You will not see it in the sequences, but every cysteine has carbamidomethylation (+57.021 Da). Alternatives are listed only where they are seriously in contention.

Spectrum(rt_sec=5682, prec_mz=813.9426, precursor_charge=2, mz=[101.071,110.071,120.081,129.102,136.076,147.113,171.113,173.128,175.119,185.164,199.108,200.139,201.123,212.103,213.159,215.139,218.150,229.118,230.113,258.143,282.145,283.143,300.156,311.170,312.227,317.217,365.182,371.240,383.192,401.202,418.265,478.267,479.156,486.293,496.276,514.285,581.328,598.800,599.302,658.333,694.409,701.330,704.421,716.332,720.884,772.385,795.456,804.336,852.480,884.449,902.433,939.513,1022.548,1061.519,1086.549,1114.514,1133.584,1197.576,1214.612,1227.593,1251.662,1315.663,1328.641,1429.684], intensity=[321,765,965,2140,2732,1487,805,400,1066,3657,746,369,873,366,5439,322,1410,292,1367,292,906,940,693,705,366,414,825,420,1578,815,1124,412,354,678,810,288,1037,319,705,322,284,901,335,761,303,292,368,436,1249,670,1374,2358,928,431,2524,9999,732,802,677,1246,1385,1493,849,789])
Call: VLVTQM[Oxidation]SGTLYTVAK (confidence 0.99)
Mods: oxidation on M6
Explained intensity: 52%
Backbone bonds with an ion: 13 of 14
Order not fixed by the main ion series: V1-L2
Labelled peaks:
  101.071 imm Q
  129.102 y1-H2O
  136.076 imm Y
  147.113 y1
  171.113 internal VA
  185.164 a2
  200.139 y2-H2O
  201.123 y2-NH3
  212.103 internal TQ-H2O
  213.159 b2
  215.139 internal TL
  218.150 y2
  230.113 internal TQ
  312.227 b3
  317.217 y3
  418.265 y4
  581.328 y5
  598.800 y11-H2O²⁺
  658.333 y12²⁺
  694.409 y6
  795.456 y7
  852.480 y8
  939.513 y9
  1022.548 y10-CH4SO
  1086.549 y10
  1197.576 y11-NH3
  1214.612 y11
  1251.662 y12-CH4SO
  1315.663 y12

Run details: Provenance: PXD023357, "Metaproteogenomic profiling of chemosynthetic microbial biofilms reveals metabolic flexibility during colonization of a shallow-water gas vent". Experimental condition: organism: microbial mat metagenome (Epsilon- and Gammaproteobacteria); material: filamentous microbial biofilm; setting: shallow-water marine gas vent, about 3 m depth; extract: total protein, Laemmli buffer and urea, in-gel trypsin digest; method: label-free nanoLC-MS/MS, C18, Q Exactive HF, data-dependent acquisition. Peptides were generated by digestion with trypsin.